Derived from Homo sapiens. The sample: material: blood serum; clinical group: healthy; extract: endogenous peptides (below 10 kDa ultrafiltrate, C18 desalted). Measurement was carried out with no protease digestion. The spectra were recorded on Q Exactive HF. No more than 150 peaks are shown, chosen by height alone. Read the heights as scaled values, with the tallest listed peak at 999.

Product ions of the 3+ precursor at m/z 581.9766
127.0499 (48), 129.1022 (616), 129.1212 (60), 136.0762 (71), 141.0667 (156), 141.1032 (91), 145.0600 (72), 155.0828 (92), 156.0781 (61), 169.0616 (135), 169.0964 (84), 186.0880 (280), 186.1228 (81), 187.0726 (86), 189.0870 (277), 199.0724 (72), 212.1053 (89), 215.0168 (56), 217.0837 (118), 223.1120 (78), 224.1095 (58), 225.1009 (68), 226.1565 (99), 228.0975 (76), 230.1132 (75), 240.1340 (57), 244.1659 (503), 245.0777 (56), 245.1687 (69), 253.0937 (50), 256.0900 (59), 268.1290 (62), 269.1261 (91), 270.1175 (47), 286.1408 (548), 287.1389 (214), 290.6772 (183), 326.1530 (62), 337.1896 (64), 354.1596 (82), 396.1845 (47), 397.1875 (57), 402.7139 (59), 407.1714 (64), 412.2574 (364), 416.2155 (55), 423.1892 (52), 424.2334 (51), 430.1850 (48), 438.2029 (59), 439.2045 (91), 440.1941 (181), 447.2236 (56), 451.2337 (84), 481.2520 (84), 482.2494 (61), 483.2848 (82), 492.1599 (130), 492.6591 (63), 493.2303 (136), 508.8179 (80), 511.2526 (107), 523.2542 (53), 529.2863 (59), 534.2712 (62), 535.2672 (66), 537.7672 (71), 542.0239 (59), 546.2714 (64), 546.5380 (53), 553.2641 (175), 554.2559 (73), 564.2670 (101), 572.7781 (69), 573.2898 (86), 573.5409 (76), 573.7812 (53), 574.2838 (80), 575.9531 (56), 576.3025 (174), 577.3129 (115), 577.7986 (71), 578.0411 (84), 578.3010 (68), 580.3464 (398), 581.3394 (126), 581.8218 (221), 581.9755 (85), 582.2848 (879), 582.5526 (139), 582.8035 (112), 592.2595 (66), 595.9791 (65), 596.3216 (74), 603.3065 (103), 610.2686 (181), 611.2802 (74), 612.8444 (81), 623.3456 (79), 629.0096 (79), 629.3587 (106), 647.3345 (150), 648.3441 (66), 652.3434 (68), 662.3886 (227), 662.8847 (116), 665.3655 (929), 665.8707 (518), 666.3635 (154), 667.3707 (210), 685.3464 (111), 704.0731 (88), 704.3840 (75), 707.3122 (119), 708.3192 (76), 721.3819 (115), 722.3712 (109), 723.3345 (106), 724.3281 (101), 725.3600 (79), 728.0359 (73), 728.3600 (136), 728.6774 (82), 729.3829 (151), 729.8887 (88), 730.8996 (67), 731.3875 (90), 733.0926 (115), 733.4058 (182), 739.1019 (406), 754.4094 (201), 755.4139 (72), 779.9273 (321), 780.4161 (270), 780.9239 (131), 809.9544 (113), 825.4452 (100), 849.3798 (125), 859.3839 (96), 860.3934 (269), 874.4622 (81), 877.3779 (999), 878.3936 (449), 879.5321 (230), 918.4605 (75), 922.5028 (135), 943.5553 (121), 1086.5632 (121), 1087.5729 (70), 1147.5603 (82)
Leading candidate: ANTQPRGPPASSPAPAPK (confidence 99%)
Modified residues: none; Chemical formula: C75H122N24O24; Calculated monoisotopic mass: 1742.9064 Da; Precursor mass error: +0.9 ppm; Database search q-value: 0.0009; Order taken from the database: A1-N2, P5-G7, P15-A16, P17-K18
Assignments: 129.1022 -> y1-H2O, 169.0616 -> b2-NH3, 186.0880 -> b2, 226.1565 -> y2-H2O, 240.1340 -> internal APA, 244.1659 -> y2, 245.1687 -> y2 iso1, 269.1261 -> b3-H2O, 287.1389 -> b3, 290.6772 -> y6^2, 337.1896 -> internal PAPA, 397.1875 -> b4-H2O, 402.7139 -> b8-H2O^2, 412.2574 -> y4, 451.2337 -> b9-H2O^2, 483.2848 -> y5, 511.2526 -> internal PASSPA, 574.2838 -> b12-NH3^2, 576.3025 -> p-NH3^3, 580.3464 -> y6, 581.9755 -> p^3, 665.3655 -> y14^2, 665.8707 -> y14^2 iso1, 666.3635 -> y14^2 iso2, 667.3707 -> y7, 725.3600 -> b7, 729.3829 -> y15^2, 729.8887 -> y15^2 iso1, 754.4094 -> y8, 755.4139 -> y8 iso1, 779.9273 -> y16^2, 780.4161 -> y16^2 iso1, 780.9239 -> y16^2 iso2, 825.4452 -> y9, 922.5028 -> y10, 1147.5603 -> b12-NH3